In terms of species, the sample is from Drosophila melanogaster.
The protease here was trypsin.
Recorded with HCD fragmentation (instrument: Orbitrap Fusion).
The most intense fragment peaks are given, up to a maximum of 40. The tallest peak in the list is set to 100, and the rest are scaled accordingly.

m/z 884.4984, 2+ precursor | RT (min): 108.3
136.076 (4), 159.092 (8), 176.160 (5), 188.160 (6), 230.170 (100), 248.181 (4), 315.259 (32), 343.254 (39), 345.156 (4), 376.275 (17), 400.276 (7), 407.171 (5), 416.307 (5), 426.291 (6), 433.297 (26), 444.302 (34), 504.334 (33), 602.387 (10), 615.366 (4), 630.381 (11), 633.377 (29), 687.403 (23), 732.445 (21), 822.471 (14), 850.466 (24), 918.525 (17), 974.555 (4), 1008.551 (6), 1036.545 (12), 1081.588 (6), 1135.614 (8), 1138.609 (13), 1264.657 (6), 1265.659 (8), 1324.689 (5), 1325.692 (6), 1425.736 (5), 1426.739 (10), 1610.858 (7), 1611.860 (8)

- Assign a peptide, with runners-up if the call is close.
  [TMT6plex]-ITWGYWVEAGK[TMT6plex]
Match confidence: 0.99

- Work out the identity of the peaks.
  {"y1": 376.275, "y2": 433.297, "y3": 504.334, "y4": 633.377, "y5": 732.445, "y6": 918.525, "y7": 1081.588, "y8": 1138.609, "y9": 1324.689, "y10": 1425.736, "b1": 343.254, "b2": 444.302, "b3": 630.381, "b4": 687.403, "b5": 850.466, "b6": 1036.545, "b7": 1135.614, "b8": 1264.657, "y4-H2O": 615.366, "b2-H2O": 426.291, "a1": 315.259, "a2": 416.307, "a3": 602.387, "a5": 822.471, "a6": 1008.551, "TWG internal": 345.156, "WGY internal": 407.171, "immonium Y": 136.076, "immonium W": 159.092, "tag ion": 230.170, "b8 isotope": 1265.659, "y9 isotope": 1325.692}

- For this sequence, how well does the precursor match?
  The error is +3.5 ppm, given a calculated m/z of 884.4953.

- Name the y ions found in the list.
  y1, y2, y3, y4, y5, y6, y7, y8, y9 and y10.